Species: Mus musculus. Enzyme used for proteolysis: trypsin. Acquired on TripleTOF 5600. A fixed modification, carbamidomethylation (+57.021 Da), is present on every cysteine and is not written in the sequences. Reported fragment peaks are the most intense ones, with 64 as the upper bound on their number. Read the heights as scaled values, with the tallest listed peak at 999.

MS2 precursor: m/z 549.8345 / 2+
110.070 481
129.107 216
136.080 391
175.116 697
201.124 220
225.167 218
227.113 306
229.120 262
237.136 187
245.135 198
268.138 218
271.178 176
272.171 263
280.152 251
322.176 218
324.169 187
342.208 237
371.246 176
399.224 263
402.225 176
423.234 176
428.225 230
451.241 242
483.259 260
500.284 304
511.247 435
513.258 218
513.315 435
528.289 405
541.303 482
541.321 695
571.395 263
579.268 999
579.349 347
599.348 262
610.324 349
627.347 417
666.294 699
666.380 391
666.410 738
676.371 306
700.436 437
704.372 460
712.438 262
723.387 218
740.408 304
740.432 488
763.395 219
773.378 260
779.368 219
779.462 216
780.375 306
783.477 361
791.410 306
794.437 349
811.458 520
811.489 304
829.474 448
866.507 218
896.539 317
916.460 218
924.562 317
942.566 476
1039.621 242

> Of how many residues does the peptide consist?
It has 9 residues.

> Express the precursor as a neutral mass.
A neutral mass of 1097.654 Da follows from (m/z − 1.00728) × 2.

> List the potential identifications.
RLEEVLAIR
Estimated probability: 99%

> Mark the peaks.
175.116 (y1), 271.178 (y2-NH3), 371.246 (a3), 511.247 (b4-NH3), 541.321 (precursor-NH3 2+), 571.395 (y5), 610.324 (b5-NH3), 627.347 (b5), 700.436 (y6), 712.438 (a6), 740.432 (b6), 783.477 (a7), 794.437 (b7-NH3), 811.458 (b7), 829.474 (y7), 924.562 (b8), 942.566 (y8)

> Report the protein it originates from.
Cytoplasmic dynein 2 heavy chain 1 (Dync2h1, Q45VK7), residues 330 to 338.

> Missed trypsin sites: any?
missed=1; after R1.

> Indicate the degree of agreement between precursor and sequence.
A theoretical m/z of 549.8351 puts the error at -1.1 ppm.